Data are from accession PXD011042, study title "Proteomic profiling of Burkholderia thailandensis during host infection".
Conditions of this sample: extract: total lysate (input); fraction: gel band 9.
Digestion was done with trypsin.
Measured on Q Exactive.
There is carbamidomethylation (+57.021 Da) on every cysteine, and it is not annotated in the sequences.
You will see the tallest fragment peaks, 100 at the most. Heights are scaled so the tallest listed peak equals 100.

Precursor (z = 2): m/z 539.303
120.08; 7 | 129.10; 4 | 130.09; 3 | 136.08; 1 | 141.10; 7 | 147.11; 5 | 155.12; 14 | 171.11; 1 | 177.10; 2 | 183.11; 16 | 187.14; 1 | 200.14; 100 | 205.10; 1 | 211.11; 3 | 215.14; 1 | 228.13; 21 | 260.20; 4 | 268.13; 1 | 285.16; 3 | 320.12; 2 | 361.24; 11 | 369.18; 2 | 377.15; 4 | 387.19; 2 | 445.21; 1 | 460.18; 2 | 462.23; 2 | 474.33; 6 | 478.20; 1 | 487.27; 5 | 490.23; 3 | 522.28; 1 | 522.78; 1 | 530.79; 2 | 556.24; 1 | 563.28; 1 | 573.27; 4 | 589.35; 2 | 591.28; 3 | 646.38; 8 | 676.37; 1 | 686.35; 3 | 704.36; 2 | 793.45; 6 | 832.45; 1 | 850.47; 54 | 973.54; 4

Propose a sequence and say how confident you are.
NIGFGDITLK - 0.99

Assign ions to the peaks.
imm. F = 120.08; y1-18 = 129.10; y1-17 = 130.09; y1 = 147.11; internal-IG = 171.11; internal-GF-28 = 177.10; internal-IT-28 = 187.14; a2 = 200.14; internal-GF = 205.10; b2-17 = 211.11; internal-IT = 215.14; b2 = 228.13; y2 = 260.20; b3-17 = 268.13; b3 = 285.16; internal-FGD = 320.12; y3 = 361.24; internal-GFGD = 377.15; internal-GDIT = 387.19; y4 = 474.33; precursor-17(2+) = 530.79; y5 = 589.35; y6 = 646.38; y7 = 793.45; y8-18 = 832.45; y8 = 850.47